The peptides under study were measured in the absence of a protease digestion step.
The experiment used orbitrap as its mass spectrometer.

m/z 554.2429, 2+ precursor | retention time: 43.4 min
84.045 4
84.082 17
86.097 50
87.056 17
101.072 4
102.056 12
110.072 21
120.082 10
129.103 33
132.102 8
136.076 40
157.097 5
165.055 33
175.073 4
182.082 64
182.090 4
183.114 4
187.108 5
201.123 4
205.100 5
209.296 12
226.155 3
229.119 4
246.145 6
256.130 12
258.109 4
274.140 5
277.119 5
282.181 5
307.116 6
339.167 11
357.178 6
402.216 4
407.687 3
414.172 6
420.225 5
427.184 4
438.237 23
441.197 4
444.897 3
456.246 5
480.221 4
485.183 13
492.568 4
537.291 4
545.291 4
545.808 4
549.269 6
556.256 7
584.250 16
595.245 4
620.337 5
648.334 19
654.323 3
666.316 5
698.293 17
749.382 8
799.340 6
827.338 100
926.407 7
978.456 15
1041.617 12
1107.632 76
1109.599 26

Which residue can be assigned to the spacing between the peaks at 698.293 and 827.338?
Observed difference: 129.045. Matching residue: glutamate (E). Residue mass: 129.043.

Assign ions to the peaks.
mz,ion
182.082,y(1)
485.183,b(4)
584.250,b(5)
698.293,b(6)
827.338,b(7)
414.172,b(7)^2
926.407,b(8)
205.100,a(2)
556.256,a(5)
799.340,a(7)
480.221,int HVNE
84.045,imm. E-H2O
87.056,imm. N
102.056,imm. E
110.072,imm. H
136.076,imm. Y

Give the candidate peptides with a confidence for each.
* TMDHVNEVY | very strong, 99%
Probably mixed in: KYQEVTNNL/2 at m/z 554.79, with y(1) 132.102, y(2) 246.145, b(3) 420.225, b(4) 549.269, b(5) 648.334, b(6) 749.382